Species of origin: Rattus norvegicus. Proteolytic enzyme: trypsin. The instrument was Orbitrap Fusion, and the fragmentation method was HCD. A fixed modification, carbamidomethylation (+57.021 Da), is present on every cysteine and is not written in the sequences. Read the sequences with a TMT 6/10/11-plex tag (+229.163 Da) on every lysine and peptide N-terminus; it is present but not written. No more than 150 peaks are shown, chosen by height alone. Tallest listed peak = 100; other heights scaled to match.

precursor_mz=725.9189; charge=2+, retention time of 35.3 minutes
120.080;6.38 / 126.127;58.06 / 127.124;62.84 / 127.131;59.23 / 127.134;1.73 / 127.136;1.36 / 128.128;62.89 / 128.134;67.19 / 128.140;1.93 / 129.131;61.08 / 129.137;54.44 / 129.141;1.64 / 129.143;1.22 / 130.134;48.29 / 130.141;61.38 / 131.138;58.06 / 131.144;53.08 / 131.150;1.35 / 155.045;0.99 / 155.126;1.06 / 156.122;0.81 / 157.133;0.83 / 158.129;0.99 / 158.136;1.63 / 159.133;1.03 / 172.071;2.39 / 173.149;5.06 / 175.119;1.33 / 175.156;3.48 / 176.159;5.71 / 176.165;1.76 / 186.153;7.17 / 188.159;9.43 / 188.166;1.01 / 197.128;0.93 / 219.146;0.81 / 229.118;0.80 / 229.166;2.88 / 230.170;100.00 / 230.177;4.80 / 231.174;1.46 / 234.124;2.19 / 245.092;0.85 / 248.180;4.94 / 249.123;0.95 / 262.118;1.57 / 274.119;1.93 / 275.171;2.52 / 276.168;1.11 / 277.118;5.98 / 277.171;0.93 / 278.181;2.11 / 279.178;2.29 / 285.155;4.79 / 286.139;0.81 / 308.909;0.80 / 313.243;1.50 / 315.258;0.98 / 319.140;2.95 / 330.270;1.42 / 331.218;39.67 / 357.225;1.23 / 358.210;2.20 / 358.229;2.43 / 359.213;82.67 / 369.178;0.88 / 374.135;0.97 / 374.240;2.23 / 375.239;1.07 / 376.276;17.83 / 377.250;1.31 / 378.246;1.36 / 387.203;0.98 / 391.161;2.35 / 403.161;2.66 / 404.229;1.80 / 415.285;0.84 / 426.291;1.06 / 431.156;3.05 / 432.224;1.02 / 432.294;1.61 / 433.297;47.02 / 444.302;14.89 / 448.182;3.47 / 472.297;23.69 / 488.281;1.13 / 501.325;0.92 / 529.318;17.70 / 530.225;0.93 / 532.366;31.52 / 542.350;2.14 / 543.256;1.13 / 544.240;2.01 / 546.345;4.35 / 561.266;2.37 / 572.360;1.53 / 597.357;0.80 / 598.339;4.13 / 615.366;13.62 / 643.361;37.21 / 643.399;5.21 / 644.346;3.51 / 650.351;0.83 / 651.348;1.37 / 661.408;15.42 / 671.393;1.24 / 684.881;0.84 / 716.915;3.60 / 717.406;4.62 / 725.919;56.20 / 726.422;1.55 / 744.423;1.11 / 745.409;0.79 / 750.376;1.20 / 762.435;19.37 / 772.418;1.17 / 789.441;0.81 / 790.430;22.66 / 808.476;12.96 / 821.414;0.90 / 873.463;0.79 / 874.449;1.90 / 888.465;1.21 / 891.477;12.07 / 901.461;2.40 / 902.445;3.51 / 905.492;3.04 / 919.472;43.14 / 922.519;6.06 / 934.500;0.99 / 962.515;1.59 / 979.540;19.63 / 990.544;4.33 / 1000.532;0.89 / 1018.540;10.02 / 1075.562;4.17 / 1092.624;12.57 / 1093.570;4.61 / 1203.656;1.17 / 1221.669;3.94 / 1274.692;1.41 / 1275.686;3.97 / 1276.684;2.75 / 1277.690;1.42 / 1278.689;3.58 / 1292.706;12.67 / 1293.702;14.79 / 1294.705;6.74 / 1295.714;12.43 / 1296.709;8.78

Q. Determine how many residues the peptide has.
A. 9 residues.

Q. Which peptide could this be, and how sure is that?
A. EIGNFEVGK (99%)

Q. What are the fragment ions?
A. 230.170 tag ion | 359.213 b1 | 128.134 reporter ion | 128.128 reporter ion | 127.124 reporter ion | 130.141 reporter ion | 129.131 reporter ion | 127.131 reporter ion | 126.127 reporter ion | 131.138 reporter ion | 725.919 parent 2+ | 129.137 reporter ion | 131.144 reporter ion | 130.134 reporter ion | 433.297 y2 | 919.472 b6 | 331.218 a1 | 643.361 b4 | 532.366 y3 | 472.297 b2 | 790.430 b5 | 979.540 y7 | 762.435 a5 | 376.276 y1 | 529.318 b3 | 661.408 y4 | 444.302 a2 | 615.366 a4 | 808.476 y5 | 1092.624 y8 | 891.477 a6 | 1018.540 b7 | 120.080 imm(F) | 922.519 y6 | 277.118 internal FE | 643.399 y4-H2O | 285.155 internal IGN | 717.406 parent-NH3 2+ | 990.544 a7 | 1075.562 b8 | 716.915 parent-H2O 2+ | 902.445 b6-NH3 | 448.182 internal GNFE | 905.492 y6-NH3 | 319.140 internal GNF | 901.461 b6-H2O | 172.071 internal GN | 391.161 internal NFE | 234.124 internal NF-CO | 128.140 reporter ion | 127.134 reporter ion | 129.141 reporter ion | 962.515 y7-NH3 | 262.118 internal NF | 726.422 parent 2+ isotope | 231.174 tag ion isotope | 127.136 reporter ion | 131.150 reporter ion | 129.143 reporter ion | 772.418 b5-H2O | 432.224 internal IGNF | 249.123 internal FE-CO | 501.325 a3 | 1000.532 b7-H2O | 415.285 y2-H2O | 286.139 internal EVG | 229.118 internal EV